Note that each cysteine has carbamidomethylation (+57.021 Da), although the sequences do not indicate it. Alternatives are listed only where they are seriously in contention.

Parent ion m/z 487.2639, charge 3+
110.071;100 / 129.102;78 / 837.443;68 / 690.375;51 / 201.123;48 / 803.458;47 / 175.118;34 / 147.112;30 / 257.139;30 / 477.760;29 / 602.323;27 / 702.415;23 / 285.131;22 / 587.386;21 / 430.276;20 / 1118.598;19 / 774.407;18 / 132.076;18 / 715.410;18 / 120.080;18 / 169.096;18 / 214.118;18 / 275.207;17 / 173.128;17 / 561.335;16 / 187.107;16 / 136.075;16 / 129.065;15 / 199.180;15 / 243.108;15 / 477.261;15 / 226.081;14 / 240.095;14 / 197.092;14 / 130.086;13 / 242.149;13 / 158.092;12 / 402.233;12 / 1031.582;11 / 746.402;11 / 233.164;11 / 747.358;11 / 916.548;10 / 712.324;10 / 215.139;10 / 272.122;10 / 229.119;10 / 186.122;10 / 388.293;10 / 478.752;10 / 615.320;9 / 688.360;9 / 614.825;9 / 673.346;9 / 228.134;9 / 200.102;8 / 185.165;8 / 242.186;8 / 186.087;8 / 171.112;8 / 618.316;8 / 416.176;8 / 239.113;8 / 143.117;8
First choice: VNQSDITDAQIKK (99%)
Mods: none
Molecular formula: C61H106N18O23
Calculated monoisotopic mass: 1458.7678 Da
Precursor mass error: +1.4 ppm
Intensity explained: 29%
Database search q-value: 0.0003
Order not shown by the fragments: V1-N2, A9-Q10
Fragment ions: 129.102 (y1-H2O); 130.086 (y1-NH3); 147.112 (y1); 186.122 (a2); 197.092 (b2-NH3); 214.118 (b2); 275.207 (y2); 388.293 (y3); 402.233 (y7^2); 416.176 (internal-TDAQ); 587.386 (y5); 614.825 (y11-H2O^2); 615.320 (y11-NH3^2); 702.415 (y6); 803.458 (y7); 916.548 (y8); 1031.582 (y9); 1118.598 (y10)

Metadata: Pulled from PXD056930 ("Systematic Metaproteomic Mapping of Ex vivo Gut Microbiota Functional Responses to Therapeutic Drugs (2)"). Conditions of this sample: organism: human gut metagenome; material: feces (ex vivo cultured gut microbiota). The proteins were cleaved with trypsin. Recorded with HCD fragmentation (instrument: Orbitrap Exploris 480).